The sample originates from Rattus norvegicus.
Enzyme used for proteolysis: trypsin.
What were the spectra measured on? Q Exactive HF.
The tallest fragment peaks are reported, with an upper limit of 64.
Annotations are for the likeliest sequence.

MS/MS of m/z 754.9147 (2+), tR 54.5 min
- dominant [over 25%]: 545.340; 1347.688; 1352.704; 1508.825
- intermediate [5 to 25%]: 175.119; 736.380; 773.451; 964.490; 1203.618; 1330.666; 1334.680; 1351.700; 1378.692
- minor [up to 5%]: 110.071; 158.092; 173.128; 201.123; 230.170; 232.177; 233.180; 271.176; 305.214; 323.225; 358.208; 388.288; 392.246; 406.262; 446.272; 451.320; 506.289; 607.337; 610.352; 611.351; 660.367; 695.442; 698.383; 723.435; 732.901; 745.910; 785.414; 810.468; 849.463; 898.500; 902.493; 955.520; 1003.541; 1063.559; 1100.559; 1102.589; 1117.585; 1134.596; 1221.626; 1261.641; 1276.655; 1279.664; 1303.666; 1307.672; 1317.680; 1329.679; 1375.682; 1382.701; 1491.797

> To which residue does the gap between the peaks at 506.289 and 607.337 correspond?
The two peaks differ by 101.048; this matches threonine (T), residue mass 101.048.

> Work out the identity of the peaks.
158.092 y1-17
175.119 y1
271.176 y2-17
305.214 intact tag
358.208 y3-17
392.246 b1
446.272 y4
506.289 b2
545.340 y5
607.337 b3
660.367 y6
736.380 b4
745.910 precursor-18^2
773.451 y7
849.463 b5
902.493 y8
964.490 b6
1003.541 y9
1063.559 b7
1100.559 y10-17
1117.585 y10
1134.596 b8
1203.618 b9-18
1221.626 b9
1317.680 b10-17
1508.825 precursor

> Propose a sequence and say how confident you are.
  (+304.21)-SNTEIDVASLR - 99%